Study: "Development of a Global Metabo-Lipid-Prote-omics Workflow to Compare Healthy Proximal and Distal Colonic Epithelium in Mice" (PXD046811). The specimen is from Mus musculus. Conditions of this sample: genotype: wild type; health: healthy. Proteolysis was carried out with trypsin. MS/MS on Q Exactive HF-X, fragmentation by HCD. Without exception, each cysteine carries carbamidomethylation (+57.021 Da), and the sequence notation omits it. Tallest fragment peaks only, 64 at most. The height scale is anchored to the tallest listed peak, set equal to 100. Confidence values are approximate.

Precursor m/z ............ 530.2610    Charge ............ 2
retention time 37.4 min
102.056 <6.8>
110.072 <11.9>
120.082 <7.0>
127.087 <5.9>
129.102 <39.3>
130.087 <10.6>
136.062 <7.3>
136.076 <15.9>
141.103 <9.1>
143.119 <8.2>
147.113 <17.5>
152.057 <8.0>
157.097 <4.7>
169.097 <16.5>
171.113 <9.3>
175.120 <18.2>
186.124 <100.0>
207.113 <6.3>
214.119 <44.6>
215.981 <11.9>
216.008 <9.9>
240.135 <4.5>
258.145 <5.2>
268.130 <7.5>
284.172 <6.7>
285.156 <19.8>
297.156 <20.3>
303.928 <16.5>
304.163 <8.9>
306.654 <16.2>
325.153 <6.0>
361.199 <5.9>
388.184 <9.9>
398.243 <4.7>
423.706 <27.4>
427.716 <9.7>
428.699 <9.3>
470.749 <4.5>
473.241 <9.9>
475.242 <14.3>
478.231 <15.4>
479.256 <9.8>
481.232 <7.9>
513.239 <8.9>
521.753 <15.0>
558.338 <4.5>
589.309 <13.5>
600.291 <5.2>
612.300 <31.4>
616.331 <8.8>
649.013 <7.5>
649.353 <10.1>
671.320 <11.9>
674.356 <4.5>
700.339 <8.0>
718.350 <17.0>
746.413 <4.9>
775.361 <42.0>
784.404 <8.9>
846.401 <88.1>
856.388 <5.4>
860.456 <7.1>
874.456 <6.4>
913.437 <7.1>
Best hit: NVAYHNWR
Posterior probability: 0.99
Formula: C48H66N16O12
Explained intensity: 54%
Cleavages seen: 7 of 7
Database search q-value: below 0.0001
Protein match: cGMP-specific 3',5'-cyclic phosphodiesterase (Pde5a, Q8CG03)
Protein positions: 599-606
Residues the ladder does not order: none
Annotation: 110.072 imm H | 136.076 imm Y | 143.119 internal-VA-CO | 171.113 internal-VA | 175.120 y1 | 186.124 a2 | 214.119 b2 | 268.130 b3-NH3 | 285.156 b3 | 306.654 y4++ | 361.199 y2 | 388.184 y5++ | 423.706 y6++ | 473.241 y7++ | 475.242 y3 | 521.753 precursor-NH3++ | 612.300 y4 | 775.361 y5 | 846.401 y6